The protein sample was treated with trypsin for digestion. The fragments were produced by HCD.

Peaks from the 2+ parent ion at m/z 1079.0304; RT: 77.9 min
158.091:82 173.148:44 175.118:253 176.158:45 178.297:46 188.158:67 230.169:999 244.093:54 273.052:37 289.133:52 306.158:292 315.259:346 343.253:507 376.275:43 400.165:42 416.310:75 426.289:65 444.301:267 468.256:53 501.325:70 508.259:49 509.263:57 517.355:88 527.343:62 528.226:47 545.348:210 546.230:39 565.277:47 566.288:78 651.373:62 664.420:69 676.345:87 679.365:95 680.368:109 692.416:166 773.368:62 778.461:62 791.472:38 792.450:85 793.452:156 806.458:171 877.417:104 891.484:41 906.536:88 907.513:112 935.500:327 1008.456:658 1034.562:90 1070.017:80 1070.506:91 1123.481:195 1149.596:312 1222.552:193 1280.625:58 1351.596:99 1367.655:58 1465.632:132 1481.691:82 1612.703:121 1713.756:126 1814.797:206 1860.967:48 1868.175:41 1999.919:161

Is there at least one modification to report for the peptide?
Yes, the following: a TMT 6/10/11-plex tag on the N-terminus.

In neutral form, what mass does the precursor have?
The value is 2156.046 Da, the product of (m/z − 1.00728) and 2.

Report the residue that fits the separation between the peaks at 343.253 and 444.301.
Delta = 101.048; match: threonine (T) (residue mass 101.048).

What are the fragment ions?
y(1)-NH3 158.091, y(1) 175.118, whole tag 230.169, internal-NE 244.093, y(2)-NH3 289.133, y(2) 306.158, a(1) 315.259, b(1) 343.253, a(2) 416.310, b(2)-H2O 426.289, b(2) 444.301, a(3) 517.355, b(3) 545.348, y(4)-NH3 546.230, a(4) 664.420, y(5) 676.345, b(4) 692.416, a(5) 778.461, b(5) 806.458, y(7) 877.417, b(6) 935.500, y(8) 1008.456, b(7) 1034.562, precursor-H2O²⁺ 1070.017, precursor-NH3²⁺ 1070.506, y(9) 1123.481, b(8) 1149.596, y(10) 1222.552, b(9) 1280.625, y(11) 1351.596, b(10) 1367.655, y(12) 1465.632, y(13) 1612.703, y(14) 1713.756, y(15) 1814.797

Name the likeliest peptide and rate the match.
[+229.1629]-LTTFNEVDMSNIQEMR
Estimated confidence: 99%